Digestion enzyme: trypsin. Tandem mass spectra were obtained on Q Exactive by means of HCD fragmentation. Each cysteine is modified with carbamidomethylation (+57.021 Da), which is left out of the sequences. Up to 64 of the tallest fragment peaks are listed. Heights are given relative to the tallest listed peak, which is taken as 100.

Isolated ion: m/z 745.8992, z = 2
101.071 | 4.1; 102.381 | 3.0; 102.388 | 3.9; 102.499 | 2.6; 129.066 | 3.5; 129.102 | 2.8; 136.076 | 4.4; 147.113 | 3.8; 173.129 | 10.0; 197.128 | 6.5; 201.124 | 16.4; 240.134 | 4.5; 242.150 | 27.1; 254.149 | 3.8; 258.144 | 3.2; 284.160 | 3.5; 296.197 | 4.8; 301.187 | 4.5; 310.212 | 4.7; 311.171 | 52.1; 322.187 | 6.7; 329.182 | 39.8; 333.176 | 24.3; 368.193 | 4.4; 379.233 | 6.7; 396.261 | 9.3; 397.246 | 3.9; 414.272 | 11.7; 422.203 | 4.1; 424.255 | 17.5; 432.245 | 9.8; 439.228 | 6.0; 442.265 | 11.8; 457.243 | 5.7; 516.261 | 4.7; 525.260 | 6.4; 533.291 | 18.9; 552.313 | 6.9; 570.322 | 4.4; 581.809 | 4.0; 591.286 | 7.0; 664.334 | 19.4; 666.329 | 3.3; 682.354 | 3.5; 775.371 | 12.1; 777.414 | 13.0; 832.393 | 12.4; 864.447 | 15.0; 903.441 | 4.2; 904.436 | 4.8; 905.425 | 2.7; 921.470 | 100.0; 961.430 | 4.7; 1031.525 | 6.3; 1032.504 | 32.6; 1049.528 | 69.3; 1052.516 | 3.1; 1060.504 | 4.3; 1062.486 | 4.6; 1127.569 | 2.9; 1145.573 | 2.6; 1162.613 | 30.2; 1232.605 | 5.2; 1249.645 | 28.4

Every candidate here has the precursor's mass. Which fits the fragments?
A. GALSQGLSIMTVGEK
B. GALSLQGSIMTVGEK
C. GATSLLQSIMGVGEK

Option B. Count the b and y ions that match: 14 for A, 17 for B and 4 for C.

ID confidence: firm, 99%
Peak labels:
921.470,y9
1049.528,y10
311.171,b4-18
329.182,b4
1032.504,y10-17
1162.613,y11
1249.645,y12
242.150,b3
333.176,y3
664.334,y6
533.291,y5
424.255,b5-18
201.124,LS internal
864.447,y8
777.414,y7
442.265,b5
414.272,a5
173.129,LS-28 internal
432.245,y4
552.313,b6-18
1031.525,y10-18
904.436,y9-17
516.261,y5-17
301.187,a4
570.322,b6
101.071,a2
581.809,y11^2
147.113,y1
129.066,b2
258.144,y2-18
129.102,y1-18
Likely interfering peptide: KYNTYAYVGLTEGPSPGDFR, charge 3, m/z 745.70; its peaks: y2 322.187, y5 591.286, y7 775.371, y8 832.393, y9 961.430, b9 1060.504, y10 1062.486